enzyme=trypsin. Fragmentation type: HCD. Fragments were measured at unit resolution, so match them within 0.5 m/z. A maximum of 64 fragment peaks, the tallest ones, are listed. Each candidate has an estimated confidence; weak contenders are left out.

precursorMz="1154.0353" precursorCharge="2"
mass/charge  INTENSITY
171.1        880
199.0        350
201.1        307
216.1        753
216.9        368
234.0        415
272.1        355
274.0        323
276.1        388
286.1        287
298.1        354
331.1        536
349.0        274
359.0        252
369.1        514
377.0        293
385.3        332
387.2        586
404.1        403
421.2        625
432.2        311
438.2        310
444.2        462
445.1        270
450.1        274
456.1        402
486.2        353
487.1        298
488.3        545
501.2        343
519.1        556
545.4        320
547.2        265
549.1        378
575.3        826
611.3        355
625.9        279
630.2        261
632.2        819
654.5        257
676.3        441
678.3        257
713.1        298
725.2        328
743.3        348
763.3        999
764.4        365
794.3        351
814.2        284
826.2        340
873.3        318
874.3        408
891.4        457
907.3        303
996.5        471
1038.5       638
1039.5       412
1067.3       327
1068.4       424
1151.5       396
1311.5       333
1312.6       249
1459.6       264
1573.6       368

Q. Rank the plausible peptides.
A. AVTDC[Carbamidomethyl]TSNFC[Carbamidomethyl]LFQSTSKDLL, 99%

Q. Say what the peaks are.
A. 171.1 [b2] | 272.1 [b3] | 369.1 [b4-H2O] | 387.2 [b4] | 488.3 [y4] | 519.1 [a5] | 547.2 [b5] | 575.3 [y5] | 630.2 [b6-H2O] | 676.3 [y6] | 763.3 [y7] | 764.4 [y7 13C] | 891.4 [y8] | 996.5 [b9] | 1038.5 [y9] | 1039.5 [y9 13C] | 1151.5 [y10] | 1311.5 [y11] | 1312.6 [y11 13C]

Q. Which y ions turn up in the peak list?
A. y4, y5, y6, y7, y8, y9, y10 and y11.